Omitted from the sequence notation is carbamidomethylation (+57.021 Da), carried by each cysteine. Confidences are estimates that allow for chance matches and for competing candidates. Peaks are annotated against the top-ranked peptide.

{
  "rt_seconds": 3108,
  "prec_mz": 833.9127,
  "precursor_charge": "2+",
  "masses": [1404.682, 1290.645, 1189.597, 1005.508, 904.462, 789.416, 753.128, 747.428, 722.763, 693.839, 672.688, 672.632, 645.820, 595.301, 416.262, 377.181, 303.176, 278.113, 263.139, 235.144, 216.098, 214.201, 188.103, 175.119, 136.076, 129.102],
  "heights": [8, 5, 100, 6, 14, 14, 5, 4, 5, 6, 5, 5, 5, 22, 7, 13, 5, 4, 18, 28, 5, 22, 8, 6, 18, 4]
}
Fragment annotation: 175.119: y1, 303.176: y2, 416.262: y3, 904.462: y7, 1005.508: y8, 1189.597: y10, 595.301: y10++, 1290.645: y11, 645.820: y11++, 1404.682: y12, 263.139: b2, 377.181: b3, 693.839: y12-H2O++, 235.144: a2, 188.103: internal-NT-CO, 216.098: internal-NT, 278.113: internal-YN, 136.076: imm(Y)
Assignment: VYNTPSTSQSWLQR
Match confidence: 0.99
Competing matches: n/a
Chemical formula: C73H111N21O24
Share of listed intensity explained: 81%
Source protein: Zinc finger protein AEBP2 (Aebp2, Q9Z248)
Location: 297-310
Observed mass: 1665.811 Da
Stretches of unproven order: V1-Y2, P5-S6, S8-W11

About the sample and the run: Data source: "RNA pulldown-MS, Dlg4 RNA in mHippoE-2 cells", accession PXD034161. The analysed material came from Mus musculus. Conditions of this sample: strain: mHippoE-2; material: hippocampal cell line lysate; extract: RNA pulldown, streptavidin-agarose, biotin elution. Proteolytic enzyme: trypsin. Run on Q Exactive HF.